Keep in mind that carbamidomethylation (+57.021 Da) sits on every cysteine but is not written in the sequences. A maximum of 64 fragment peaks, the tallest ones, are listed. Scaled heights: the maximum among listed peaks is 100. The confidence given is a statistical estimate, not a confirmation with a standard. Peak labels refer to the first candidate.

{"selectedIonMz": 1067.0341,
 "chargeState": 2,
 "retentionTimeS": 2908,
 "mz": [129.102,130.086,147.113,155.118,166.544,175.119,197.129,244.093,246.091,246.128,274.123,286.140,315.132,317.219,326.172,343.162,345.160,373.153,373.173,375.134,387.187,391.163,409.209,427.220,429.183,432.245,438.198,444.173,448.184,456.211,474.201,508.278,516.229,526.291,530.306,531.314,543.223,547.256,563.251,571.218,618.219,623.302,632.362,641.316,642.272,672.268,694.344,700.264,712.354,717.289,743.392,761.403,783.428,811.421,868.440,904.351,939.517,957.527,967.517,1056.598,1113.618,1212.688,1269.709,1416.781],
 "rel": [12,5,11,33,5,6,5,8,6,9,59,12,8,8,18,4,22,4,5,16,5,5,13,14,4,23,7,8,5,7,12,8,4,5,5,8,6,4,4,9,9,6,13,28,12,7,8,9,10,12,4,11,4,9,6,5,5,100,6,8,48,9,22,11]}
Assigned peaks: 147.113 is y1+ +K | 317.219 is y3+ +AV | 432.245 is y4+ +D | 531.314 is y5+ +V | 632.362 is y6+ +T | 761.403 is y7+ +E | 957.527 is y9+ +PV | 1056.598 is y10+ +V | 1113.618 is y11+ +G | 1212.688 is y12+ +V | 1269.709 is y13+ +G | 1416.781 is y14+ +F | 274.123 is b2+ +[Carbamyl]-VM | 345.160 is b3+ +A | 474.201 is b4+ +E | 717.289 is b6+ +NE | 129.102 is y1-H2O+ | 130.086 is y1-NH3+ | 743.392 is y7-H2O+ | 939.517 is y9-H2O+ | 571.218 is b5-NH3+ | 700.264 is b6-NH3+ | 904.351 is b8-NH3+ | 246.128 is a2+ | 197.129 is VP internal | 244.093 is EN internal | 286.140 is VDA internal | 315.132 is AEN internal | 326.172 is PVE internal | 373.153 is NEF-H2O internal | 387.187 is TVDA internal | 391.163 is NEF internal | 427.220 is PVET internal | 444.173 is AENE internal | 448.184 is NEFG internal | 526.291 is PVETV internal | 641.316 is PVETVD internal
Candidates, best first:
1. [Carbamyl]-VMAENEFGVGVPVETVDAVK (confidence 99%)
Mods: carbamylation on the N-terminus | Precursor error: +3.6 ppm | Share of listed intensity explained: 73% | Bonds covered: 15 of 19 | Protein's organism: Homo sapiens | Measured neutral mass: 2132.054 Da | Order not fixed by the main ion series: V1-M2, N5-E6, P12-V13, A18-V19

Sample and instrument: In terms of species, the sample is from Homo sapiens. Recorded for this sample: clinical group: histologically normal; time: adult; material: heart; extract: SDS-PAGE gel protein fractionation; method: gel fractionation, LTQ Orbitrap Velos; fraction: 05. Protease used: trypsin. The peptide ions were fragmented by HCD.